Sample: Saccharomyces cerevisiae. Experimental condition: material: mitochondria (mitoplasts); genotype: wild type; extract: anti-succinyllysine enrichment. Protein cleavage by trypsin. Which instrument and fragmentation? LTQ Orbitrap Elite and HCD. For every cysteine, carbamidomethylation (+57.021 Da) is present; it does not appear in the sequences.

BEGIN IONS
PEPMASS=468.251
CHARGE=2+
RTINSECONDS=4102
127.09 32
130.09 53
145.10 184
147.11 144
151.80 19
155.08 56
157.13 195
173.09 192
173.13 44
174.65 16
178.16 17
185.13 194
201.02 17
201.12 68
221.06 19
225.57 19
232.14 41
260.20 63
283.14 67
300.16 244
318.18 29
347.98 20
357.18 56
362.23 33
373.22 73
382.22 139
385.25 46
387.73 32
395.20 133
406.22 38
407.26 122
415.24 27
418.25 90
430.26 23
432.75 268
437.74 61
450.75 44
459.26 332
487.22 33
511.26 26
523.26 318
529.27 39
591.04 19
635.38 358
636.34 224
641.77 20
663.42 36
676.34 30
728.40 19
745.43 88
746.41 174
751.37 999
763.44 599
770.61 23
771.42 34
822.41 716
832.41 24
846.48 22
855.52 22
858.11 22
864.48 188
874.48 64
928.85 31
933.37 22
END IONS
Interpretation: IADIQYGR
Conf.: very strong
Next best: none
Modifications: none; Explained intensity: 41%; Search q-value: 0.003; Protein: Branched-chain-amino-acid aminotransferase, mitochondrial (BAT1, P38891); Protein positions: 372-379; Protein's organism: Saccharomyces cerevisiae; Measured neutral mass: 934.487 Da; Termini: one end was not made by the enzyme; Order not shown by the fragments: G7-R8
Matched peaks:
mz,ion
157.13,a2
185.13,b2
232.14,y2
300.16,b3
395.20,y3
523.26,y4
636.34,y5
751.37,y6
822.41,y7